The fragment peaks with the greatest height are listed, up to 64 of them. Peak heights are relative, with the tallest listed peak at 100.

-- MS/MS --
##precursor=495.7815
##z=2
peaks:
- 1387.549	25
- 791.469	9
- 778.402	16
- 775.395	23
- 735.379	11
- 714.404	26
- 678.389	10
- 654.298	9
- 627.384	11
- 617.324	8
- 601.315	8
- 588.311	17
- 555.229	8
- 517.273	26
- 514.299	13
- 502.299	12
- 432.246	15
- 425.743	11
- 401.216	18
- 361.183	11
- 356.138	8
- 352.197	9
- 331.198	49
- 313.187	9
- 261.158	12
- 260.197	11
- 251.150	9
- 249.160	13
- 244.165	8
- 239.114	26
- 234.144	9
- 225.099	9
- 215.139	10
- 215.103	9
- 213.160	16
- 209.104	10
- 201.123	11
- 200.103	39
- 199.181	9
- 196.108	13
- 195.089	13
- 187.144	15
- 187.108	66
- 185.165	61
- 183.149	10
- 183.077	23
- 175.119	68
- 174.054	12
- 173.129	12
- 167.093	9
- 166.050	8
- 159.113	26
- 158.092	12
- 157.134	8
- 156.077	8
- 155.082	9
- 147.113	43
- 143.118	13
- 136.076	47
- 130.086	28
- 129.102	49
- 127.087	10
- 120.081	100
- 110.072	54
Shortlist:
  AQLFVTPSK, good
Formula: C46H75N11O13; Share of listed intensity explained: 29%; Bond coverage: 6 of 8; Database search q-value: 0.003; Precursor neutral mass: 989.548 Da; Residues the ladder does not order: A1-Q2, F4-V5
Peak labels:
* 120.081 = imm(F)
* 129.102 = y1-H2O
* 130.086 = y1-NH3
* 147.113 = y1
* 183.077 = b2-NH3
* 200.103 = b2
* 234.144 = y2
* 313.187 = b3
* 331.198 = y3
* 432.246 = y4
* 791.469 = y7

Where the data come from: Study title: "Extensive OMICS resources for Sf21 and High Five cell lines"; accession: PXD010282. The study covers Spodoptera frugiperda and Trichoplusia ni. Experimental condition: strain: Sf21; material: cells; extract: tryptic peptides, high pH reversed-phase prefractionated; method: MaxQuant Andromeda peak list, HCD FTMS. Digestion: trypsin. Charge deconvolution was applied to those fragments whose charge was readable.